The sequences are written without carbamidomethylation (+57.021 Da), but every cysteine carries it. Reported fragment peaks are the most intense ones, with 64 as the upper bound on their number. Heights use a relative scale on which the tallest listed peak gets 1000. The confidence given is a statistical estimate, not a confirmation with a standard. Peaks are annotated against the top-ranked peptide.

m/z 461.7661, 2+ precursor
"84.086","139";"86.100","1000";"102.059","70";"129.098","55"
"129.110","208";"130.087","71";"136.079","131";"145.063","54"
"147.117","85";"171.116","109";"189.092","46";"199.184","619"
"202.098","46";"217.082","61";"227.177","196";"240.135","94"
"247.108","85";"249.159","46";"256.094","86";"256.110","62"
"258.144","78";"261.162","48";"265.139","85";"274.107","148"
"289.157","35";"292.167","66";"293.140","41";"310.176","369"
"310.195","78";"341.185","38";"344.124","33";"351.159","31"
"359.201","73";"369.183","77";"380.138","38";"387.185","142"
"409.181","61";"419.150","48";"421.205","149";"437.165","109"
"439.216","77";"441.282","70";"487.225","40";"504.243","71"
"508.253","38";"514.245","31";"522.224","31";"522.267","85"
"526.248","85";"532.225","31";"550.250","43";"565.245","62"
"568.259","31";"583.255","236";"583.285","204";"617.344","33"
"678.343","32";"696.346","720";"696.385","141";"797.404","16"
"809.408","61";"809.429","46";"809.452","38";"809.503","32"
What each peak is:
- 130.087: y(1)-NH3
- 199.184: a(2)
- 227.177: b(2)
- 240.135: int IGS-H2O
- 258.144: int IGS
- 292.167: y(2)-H2O
- 310.176: y(2)
- 387.185: int IGSE
- 421.205: y(3)-H2O
- 437.165: int GSEY
- 439.216: y(3)
- 526.248: y(4)
- 678.343: y(6)-H2O
- 696.346: y(6)
- 809.452: y(7)
Possible identities:
  IIIGSEYK [0.98]
Modifications: none; Molecular formula: C43H71N9O13; Calculated mass: 921.5171 Da; Error: +0.6 ppm; Backbone bonds with an ion: 5 of 7; Neutral mass: 921.518 Da; Residues whose order the peaks leave open: I3-G4, Y7-K8

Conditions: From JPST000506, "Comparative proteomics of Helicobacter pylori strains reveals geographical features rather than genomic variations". Experimental condition: organism: Helicobacter pylori. Protein digestion was performed with trypsin.